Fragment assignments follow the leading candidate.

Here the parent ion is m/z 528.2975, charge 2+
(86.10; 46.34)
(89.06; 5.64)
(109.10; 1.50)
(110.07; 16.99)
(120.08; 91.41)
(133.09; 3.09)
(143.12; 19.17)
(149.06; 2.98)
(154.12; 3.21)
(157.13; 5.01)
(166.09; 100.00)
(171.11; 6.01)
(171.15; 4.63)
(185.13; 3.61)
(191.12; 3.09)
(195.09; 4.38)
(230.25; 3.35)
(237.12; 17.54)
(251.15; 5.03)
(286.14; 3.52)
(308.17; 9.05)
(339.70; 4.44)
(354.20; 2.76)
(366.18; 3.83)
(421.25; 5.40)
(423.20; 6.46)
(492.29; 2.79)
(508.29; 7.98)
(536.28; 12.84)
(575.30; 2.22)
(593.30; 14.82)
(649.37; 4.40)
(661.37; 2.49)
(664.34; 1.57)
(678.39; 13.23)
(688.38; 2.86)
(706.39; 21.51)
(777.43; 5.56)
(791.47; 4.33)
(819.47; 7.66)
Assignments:
166.09: y1
120.08: Imm-F
86.10: Imm-L/I
706.39: b7
143.12: a2
237.12: y2
110.07: Imm-H
593.30: b6
678.39: a7
536.28: b5
308.17: int LHG
508.29: a5
819.47: b8
423.20: int DLHG
171.11: b2
421.25: int LHGL
251.15: int LH
157.13: int LA-28
195.09: int HG
791.47: a8
366.18: int DLH
185.13: int LA
286.14: b3
688.38: b7-18
575.30: b6-18
Top candidate: GLDLHGLLAF
Chance of being right: 0.90
Other candidates: GLDHLGLLAF (confidence 0.05)
These differ by one swap of neighbours.
Precursor mass error: -0.6 ppm | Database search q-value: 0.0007 | Specificity: one end was not made by the enzyme

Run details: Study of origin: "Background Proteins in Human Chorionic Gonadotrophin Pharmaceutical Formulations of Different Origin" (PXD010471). The sample is from Homo sapiens. Formulations dissolved in 50 mM TEAB, reduced with DTT, alkylated with iodoacetamide, trypsin-digested overnight; LC-MS/MS on a Q Exactive. Cleaved with trypsin. MS instrument: Q Exactive | fragmentation: HCD.